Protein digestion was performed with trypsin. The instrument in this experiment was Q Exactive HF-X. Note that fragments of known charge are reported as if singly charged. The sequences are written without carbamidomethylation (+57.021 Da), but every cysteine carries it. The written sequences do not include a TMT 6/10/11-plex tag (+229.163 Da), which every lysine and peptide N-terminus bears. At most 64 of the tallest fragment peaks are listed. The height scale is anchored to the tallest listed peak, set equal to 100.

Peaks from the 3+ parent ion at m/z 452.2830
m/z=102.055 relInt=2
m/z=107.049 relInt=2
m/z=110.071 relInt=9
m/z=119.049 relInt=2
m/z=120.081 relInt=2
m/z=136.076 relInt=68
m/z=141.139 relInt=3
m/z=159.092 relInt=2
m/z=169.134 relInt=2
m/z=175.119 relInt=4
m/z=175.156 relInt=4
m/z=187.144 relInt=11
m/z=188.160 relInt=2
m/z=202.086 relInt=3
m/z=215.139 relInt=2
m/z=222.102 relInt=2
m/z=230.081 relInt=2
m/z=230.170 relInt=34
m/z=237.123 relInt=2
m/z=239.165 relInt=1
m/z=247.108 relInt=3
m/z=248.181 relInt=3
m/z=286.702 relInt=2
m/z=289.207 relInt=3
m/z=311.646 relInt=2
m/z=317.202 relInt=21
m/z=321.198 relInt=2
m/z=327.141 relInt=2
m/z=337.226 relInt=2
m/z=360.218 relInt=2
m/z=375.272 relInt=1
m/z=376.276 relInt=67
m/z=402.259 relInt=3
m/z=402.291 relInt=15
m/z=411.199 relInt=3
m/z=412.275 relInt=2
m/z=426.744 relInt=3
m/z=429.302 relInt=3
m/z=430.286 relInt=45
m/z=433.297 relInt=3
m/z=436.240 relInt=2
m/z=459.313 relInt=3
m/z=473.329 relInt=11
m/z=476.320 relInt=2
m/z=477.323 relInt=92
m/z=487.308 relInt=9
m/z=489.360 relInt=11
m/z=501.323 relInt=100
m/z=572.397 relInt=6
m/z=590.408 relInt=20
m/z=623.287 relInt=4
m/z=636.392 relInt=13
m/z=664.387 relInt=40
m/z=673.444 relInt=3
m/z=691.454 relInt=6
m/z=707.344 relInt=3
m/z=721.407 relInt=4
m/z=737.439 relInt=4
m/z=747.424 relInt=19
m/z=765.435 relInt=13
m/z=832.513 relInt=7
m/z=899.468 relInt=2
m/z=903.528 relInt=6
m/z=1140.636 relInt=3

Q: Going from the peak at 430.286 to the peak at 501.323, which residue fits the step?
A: The peaks are 71.037 apart, matching alanine (A) with residue mass 71.037.

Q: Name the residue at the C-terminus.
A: That is lysine (K).

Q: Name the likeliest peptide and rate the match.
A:
1) SIAYTLTK (very strong)

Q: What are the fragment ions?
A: 136.076 -> Y immonium, 187.144 -> internal-TL-28, 215.139 -> internal-TL, 230.170 -> whole tag, 239.165 -> y2^2+, 286.702 -> y3-18^2+, 289.207 -> a1, 317.202 -> b1, 337.226 -> y4-18^2+, 376.276 -> y1, 402.291 -> a2, 412.275 -> b2-18, 430.286 -> b2, 459.313 -> y2-18, 473.329 -> a3, 477.323 -> y2, 501.323 -> b3, 572.397 -> y3-18, 590.408 -> y3, 636.392 -> a4, 664.387 -> b4, 673.444 -> y4-18, 691.454 -> y4, 737.439 -> a5, 747.424 -> b5-18, 765.435 -> b5